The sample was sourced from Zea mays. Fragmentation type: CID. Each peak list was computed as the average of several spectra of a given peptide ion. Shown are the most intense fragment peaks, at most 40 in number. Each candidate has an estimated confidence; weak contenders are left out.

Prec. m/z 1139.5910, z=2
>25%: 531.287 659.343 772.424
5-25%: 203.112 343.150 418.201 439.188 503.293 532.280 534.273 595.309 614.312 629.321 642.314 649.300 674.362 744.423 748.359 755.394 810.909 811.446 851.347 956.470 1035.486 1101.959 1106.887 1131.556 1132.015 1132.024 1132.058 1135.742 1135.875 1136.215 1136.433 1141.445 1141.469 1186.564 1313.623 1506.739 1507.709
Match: GVNFIQIPTTLM(+15.99)AQVDSSVGGK
Estimated probability: 90%
Modifications: oxidation on M12
Calculated mass: 2277.1675 Da
Explained intensity: 52%
Backbone bonds with an ion: 7 of 21
Order not shown by the fragments: G1-F4, P8-Q14, S17-K22
Fragment ions: y6 = 534.273; y7 = 649.300; y8 = 748.359; y15 = 1506.739; b4 = 418.201; b5 = 531.287; b6 = 659.343; b7 = 772.424; y12-18^2 = 595.309; b6-17 = 642.314; b7-17 = 755.394; b12-18 = 1313.623; a5 = 503.293; a7 = 744.423; internal-QVD = 343.150